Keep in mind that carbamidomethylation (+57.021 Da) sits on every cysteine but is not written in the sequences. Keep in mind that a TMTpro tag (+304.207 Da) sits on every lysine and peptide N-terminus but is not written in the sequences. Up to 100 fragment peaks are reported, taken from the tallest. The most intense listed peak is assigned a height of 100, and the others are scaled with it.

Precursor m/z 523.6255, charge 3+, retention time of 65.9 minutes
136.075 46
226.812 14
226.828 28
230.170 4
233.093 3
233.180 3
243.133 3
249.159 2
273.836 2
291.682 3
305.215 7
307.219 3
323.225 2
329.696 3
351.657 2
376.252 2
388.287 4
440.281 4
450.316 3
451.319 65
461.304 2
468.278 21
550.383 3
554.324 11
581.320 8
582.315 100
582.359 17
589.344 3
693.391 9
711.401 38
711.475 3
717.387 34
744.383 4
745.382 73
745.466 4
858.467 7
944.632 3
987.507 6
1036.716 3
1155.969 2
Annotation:
* 451.32 = y1
* 582.36 = y2
* 291.68 = y2 2+
* 711.40 = y3
* 468.28 = b1
* 582.32 = b2
* 745.38 = b3
* 858.47 = b4
* 987.51 = b5
* 693.39 = y3-H2O
* 440.28 = a1
* 554.32 = a2
* 717.39 = a3
* 243.13 = internal IE
* 136.08 = imm. Y
* 305.22 = cleaved tag
Match: YNYIEMK [very strong]
Modifications: only the fixed ones
Chemical formula: C60[13C]14H115N11[15N]4O19S
Mass error: -1.2 ppm
Intensity explained: 80%
From protein: Peptide deformylase (def, Q6MJL6)
Location: 121-127
Neutral mass: 1567.855 Da
Order not shown by the fragments: none

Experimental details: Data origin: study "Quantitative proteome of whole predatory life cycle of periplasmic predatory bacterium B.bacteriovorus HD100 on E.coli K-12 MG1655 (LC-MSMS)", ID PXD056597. Sample origin: Bdellovibrio bacteriovorus HD100. The sample: strain: HD100 and K-12 MG1655; material: cell pellet; genotype: wild type; medium: Ca/HEPES buffer. Proteins were digested with trypsin. The mass spectrometer used for acquisition was Orbitrap Fusion Lumos.